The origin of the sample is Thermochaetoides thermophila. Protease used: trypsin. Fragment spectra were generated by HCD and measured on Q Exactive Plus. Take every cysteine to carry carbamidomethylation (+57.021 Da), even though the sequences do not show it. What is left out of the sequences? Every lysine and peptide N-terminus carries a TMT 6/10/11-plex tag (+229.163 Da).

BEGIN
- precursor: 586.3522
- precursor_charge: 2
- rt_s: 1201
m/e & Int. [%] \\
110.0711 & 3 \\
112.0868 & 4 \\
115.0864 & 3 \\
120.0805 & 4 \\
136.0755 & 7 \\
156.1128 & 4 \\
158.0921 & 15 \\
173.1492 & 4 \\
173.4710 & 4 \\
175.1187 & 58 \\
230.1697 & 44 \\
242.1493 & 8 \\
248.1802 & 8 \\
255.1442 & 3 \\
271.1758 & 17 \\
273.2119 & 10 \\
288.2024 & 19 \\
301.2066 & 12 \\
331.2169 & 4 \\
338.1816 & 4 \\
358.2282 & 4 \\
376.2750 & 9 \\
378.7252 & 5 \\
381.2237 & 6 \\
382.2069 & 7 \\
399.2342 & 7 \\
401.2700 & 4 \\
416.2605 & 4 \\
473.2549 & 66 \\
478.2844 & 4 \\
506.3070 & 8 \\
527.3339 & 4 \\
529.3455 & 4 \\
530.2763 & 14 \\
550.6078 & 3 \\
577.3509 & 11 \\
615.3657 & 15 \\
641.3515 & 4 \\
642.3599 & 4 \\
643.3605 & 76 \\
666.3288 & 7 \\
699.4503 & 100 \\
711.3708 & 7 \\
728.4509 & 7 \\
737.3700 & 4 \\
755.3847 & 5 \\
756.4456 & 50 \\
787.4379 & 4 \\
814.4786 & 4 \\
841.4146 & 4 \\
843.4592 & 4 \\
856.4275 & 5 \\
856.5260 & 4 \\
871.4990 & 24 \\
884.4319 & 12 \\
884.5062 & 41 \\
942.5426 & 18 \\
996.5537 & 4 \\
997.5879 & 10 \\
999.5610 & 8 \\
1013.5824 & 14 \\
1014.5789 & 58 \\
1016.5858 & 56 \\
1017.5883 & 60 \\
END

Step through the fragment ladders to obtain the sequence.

The precursor is at m/z 586.3522, its charge is 2+, and its neutral mass is 1170.690 Da.

From the C-terminus, the y series, with water plus one proton (19.018) as its origin:
y1 175.1187: +156.1009 = R
y2 288.2024: +113.0837 = L/I
y3 416.2605: +128.0581 = Q
y4 529.3455: +113.0850 = L/I
y6 699.4503: +170.1048 = a gap (could be A + V, or G + L/I, in either order)
y7 814.4786: +115.0283 = D
y8 871.4990: +57.0204 = G
Mass difference, last y ion to MH+: 300.20 = A with the terminal +229.16

In the b series, reading runs from the N-terminus and begins at a proton (1.007):
b1 301.2066: +300.1993 = A with the terminal +229.16
b2 358.2282: +57.0216 = G
b3 473.2549: +115.0267 = D
b4 530.2763: +57.0214 = G
b5 643.3605: +113.0842 = L/I
b6 756.4456: +113.0851 = L/I
b7 884.5062: +128.0606 = Q
b8 997.5879: +113.0817 = L/I
Delta mass, final b ion to full peptide (MH+ minus water): 156.10 = R

With a calculated mass of 1170.692 Da, AGDGLIQIR is the matched peptide. Caveat: nothing in these steps tells L from I.

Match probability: 0.99
Fragment matches: 699.45 y6, 643.36 b5, 473.25 b3, 175.12 y1, 756.45 b6, 230.17 cleaved tag, 884.51 b7, 871.50 y8, 288.20 y2, 271.18 y2-NH3, 615.37 a5, 158.09 y1-NH3, 530.28 b4, 301.21 b1, 577.35 precursor-H2O²⁺, 997.59 b8, 273.21 a1, 242.15 internal IQ, 399.23 y3-NH3, 728.45 a6, 112.09 imm R-NH3, 416.26 y3, 529.35 y4, 814.48 y7, 358.23 b2